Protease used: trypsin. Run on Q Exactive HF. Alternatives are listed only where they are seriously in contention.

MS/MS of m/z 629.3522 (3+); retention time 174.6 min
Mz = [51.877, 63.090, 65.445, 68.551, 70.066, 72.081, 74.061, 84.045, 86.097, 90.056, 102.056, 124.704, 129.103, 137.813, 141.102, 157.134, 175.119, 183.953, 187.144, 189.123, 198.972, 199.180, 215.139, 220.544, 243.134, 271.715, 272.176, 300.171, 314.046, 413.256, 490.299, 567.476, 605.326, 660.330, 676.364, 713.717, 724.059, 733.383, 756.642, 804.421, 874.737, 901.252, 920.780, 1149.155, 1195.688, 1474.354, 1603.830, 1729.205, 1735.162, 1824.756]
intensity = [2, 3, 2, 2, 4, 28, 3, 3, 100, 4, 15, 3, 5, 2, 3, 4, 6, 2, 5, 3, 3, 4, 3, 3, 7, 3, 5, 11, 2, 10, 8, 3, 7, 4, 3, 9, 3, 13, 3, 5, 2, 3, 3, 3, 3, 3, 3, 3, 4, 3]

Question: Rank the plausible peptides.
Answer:
* LWLVQSLLEAGADTTIR - 0.99

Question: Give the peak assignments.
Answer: y1 = 175.119 | y4 = 490.299 | y5 = 605.326 | y6 = 676.364 | y7 = 733.383 | y8 = 804.421 | b2 = 300.171 | b3 = 413.256 | a2 = 272.176 | internal TI-CO = 187.144 | internal TI = 215.139 | internal LE = 243.134 | V immonium = 72.081 | T immonium = 74.061 | E-H2O immonium = 84.045 | L/I immonium = 86.097 | E immonium = 102.056

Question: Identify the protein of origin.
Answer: Uncharacterized protein (CNAG_01491, J9VTB4), residues 112 to 128.

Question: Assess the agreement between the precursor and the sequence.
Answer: The computed m/z is 629.3509; the error is therefore +2.0 ppm.

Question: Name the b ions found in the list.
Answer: b2 and b3.

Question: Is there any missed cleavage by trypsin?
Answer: The peptide contains none.